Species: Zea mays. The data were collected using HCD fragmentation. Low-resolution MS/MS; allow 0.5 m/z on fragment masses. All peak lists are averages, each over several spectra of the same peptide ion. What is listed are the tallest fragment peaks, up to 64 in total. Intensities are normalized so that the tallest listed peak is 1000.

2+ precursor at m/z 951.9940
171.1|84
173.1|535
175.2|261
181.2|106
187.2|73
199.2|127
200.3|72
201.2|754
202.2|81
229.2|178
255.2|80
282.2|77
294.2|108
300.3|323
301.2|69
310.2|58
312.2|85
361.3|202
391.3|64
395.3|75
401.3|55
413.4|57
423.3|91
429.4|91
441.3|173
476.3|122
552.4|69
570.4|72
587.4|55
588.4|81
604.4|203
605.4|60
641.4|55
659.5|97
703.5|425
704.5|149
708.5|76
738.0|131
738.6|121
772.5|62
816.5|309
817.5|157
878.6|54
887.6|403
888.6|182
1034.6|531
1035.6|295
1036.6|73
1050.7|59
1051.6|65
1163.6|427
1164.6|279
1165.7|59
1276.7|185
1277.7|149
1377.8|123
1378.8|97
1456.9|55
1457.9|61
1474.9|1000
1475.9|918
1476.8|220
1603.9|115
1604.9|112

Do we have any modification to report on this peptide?
No reportable modification.

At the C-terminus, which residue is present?
R (arginine).

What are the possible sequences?
#1 SIVEPTLEFAIVQDADR (99%)

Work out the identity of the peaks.
a2	173.1
y1	175.2
b2	201.2
b3-H2O	282.2
b3	300.3
y3	361.3
a4	401.3
b4	429.4
y4	476.3
y5-NH3	587.4
y5	604.4
y5+i	605.4
y6	703.5
y6+i	704.5
y13(2+)	738.0
y7	816.5
y7+i	817.5
y8	887.6
y8+i	888.6
y9	1034.6
y9+i	1035.6
y10	1163.6
y10+i	1164.6
y11	1276.7
y11+i	1277.7
y12	1377.8
y12+i	1378.8
y13-H2O	1456.9
y13-NH3	1457.9
y13	1474.9
y13+i	1475.9
y14	1603.9
y14+i	1604.9